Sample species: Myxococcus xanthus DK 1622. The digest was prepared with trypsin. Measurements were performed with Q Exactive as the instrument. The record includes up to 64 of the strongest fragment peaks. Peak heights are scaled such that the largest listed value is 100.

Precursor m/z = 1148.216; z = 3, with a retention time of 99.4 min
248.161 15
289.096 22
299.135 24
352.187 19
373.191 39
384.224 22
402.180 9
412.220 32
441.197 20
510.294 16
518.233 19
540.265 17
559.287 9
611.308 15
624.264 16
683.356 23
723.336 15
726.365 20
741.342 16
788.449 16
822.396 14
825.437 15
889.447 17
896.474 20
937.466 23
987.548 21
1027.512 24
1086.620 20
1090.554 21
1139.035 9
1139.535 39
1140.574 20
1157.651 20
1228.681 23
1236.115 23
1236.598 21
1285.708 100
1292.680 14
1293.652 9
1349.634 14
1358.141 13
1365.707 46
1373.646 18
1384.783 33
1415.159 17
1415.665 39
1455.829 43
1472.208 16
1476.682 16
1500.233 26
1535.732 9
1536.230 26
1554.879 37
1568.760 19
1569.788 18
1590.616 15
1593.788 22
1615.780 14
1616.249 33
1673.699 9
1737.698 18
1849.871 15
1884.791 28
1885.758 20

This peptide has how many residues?
The peptide is 30 residues long.

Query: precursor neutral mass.
(m/z − 1.00728) × 3 = 3441.626 Da.

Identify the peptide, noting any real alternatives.
VIC(+57.02)AGLDQDYQGRPFEPMPQLMAVSEYVTK
Assignment confidence: 99%

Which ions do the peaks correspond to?
248.161 (y2+), 510.294 (y4+), 726.365 (y6+), 825.437 (y7+), 896.474 (y8+), 1027.512 (y9+), 1365.707 (y12+), 683.356 (y12++), 1593.788 (y14+), 1090.554 (y19++), 1236.115 (y21++), 1415.159 (y24++), 1500.233 (y26++), 1535.732 (y27++), 1615.780 (y28++), 373.191 (b3+), 1476.682 (b13+), 1849.871 (b16+), 289.096 (int(C(+57.02)AG)), 402.180 (int(IC(+57.02)AG)), 1415.665 (y24++ isotope), 1536.230 (y27++ isotope)
Likely co-fragmented peptide: SPNIFFEDVM(+15.99)AQDDDFFDK, 2+, precursor 1148.49. Ions: 299.135 (b3+), 412.220 (b4+), 559.287 (b5+), 1737.698 (y14+)